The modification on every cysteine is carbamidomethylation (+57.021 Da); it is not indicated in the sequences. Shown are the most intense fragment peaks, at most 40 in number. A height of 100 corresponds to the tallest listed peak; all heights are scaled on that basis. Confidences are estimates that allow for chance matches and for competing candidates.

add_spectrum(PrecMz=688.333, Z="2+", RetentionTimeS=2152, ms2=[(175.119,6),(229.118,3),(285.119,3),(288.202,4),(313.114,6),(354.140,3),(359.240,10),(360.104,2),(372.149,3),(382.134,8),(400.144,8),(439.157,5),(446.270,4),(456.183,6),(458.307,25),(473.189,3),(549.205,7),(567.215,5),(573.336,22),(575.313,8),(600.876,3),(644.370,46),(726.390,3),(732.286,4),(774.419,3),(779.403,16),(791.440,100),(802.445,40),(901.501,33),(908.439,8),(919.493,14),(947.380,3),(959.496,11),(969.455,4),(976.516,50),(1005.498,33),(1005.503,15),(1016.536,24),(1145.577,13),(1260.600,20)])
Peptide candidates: {"[Gln->pyro-Glu]-QSGGSGQFADVAIR": "very strong"}
Modified residues: cyclisation to pyroglutamate on the N-terminus; Chemical formula: C58H90N18O21; Matched intensity: 57%; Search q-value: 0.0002; From protein: Elongation factor G, chloroplastic (CHLRE_02g076250v5, A0A2K3E076); Protein positions: 578-591; Protein's organism: Chlamydomonas reinhardtii; Order taken from the database: Q1-G4
Marked peaks: 175.119 is y1+ | 285.119 is a4+ | 288.202 is y2+ | 313.114 is b4+ | 359.240 is y3+ | 372.149 is a5+ | 382.134 is b5-H2O+ | 400.144 is b5+ | 439.157 is b6-H2O+ | 458.307 is y4+ | 567.215 is b7-H2O+ | 573.336 is y5+ | 644.370 is y6+ | 732.286 is b8+ | 774.419 is y7-NH3+ | 791.440 is y7+ | 919.493 is y8+ | 959.496 is y9-NH3+ | 976.516 is y9+

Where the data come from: Sample species: Chlamydomonas reinhardtii. Sample details: material: cells, membrane-enriched pellet; treatment: UV-B; time: 16 h; medium: High Salt Medium. Cleaved with trypsin. For these measurements the instrument was Q Exactive HF.